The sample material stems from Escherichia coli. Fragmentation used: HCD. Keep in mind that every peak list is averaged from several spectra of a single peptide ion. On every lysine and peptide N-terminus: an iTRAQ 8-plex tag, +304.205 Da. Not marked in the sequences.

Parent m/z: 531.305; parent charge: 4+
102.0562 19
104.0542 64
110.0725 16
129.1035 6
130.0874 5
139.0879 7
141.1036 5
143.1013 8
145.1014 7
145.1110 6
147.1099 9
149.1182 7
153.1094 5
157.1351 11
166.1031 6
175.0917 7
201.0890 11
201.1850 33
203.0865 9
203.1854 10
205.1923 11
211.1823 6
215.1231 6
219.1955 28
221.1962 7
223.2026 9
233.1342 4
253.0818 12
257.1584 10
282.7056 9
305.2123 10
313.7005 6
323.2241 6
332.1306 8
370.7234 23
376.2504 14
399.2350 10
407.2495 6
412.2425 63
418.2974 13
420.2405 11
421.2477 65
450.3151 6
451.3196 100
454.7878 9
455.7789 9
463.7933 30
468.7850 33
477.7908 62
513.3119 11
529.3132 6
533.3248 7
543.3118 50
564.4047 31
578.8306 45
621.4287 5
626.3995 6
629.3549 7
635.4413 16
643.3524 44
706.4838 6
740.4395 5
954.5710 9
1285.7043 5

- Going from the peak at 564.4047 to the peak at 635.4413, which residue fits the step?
  The separation is 71.0366, consistent with alanine (A) at residue mass 71.0371.

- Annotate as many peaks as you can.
  y1 +K 451.3196 | y2 +L 564.4047 | y2^2 282.7056 | y3 +A 635.4413 | y4 +A 706.4838 | b1 +A 376.2504 | b2 +H 513.3119 | b2^2 257.1584 | b3 +L 626.3995 | b3^2 313.7005 | b4 +N 740.4395 | b4^2 370.7234 | b5^2 +T 421.2477 | b6 +L 954.5710 | b6^2 477.7908 | b7^2 +M 543.3118 | b8^2 +A 578.8306 | b9 +E 1285.7043 | b9^2 643.3524 | b5-H2O^2 412.2425 | b6-H2O^2 468.7850 | internal MA-CO 175.0917 | internal AE 201.0890 | internal MA 203.0865 | internal MAE 332.1306 | imm E 102.0562 | imm M 104.0542 | imm H 110.0725 | tag ion 305.2123

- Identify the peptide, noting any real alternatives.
  AHLNTLMAEMAALK - 0.99

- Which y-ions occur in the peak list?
  y1, y2, y3 and y4.

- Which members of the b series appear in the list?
  b1, b2, b3, b4, b5, b6, b7, b8 and b9.

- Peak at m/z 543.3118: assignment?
  m/z 543.3118 is assigned as b7^2, that is, the first 7 residues (AHLNTLM), charge 2+.

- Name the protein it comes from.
  Uncharacterized HTH-type transcriptional regulator YieP (yieP, P31475), residues 132 to 145.